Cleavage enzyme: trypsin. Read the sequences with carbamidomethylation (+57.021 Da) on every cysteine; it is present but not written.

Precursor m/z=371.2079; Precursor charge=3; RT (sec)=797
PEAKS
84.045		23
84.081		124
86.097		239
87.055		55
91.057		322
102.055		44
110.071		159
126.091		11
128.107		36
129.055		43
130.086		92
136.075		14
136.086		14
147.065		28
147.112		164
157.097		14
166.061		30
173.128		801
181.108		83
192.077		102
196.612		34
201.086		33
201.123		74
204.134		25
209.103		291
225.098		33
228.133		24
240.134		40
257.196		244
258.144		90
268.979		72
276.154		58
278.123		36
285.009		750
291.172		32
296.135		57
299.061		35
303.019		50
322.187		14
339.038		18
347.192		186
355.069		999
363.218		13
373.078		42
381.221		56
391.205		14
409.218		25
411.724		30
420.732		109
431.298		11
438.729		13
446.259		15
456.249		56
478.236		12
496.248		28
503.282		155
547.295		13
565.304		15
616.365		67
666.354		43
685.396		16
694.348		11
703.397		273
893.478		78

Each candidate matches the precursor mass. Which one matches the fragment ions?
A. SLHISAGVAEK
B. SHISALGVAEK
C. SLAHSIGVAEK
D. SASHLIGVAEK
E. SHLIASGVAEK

C.

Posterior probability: 99%
Peak identities: E-H2O immonium (84.045); K-NH3 immonium (84.081); L/I immonium (86.097); E immonium (102.055); H immonium (110.071); y1-NH3 (130.086); y1 (147.112); int GV (157.097); a2 (173.128); int AH-CO (181.108); int AE (201.086); b2 (201.123); int AH (209.103); int HS (225.098); int GVA (228.133); y2-H2O (258.144); y2 (276.154); int AHS-H2O (278.123); int AHS (296.135); int LAH (322.187); y3 (347.192); a4 (381.221); b4-H2O (391.205); b4 (409.218); y8-H2O²⁺ (411.724); y8²⁺ (420.732); y4 (446.259); y9²⁺ (456.249); b5-H2O (478.236); b5 (496.248); y5 (503.282); y6 (616.365); b7 (666.354); y7 (703.397); y9-H2O (893.478)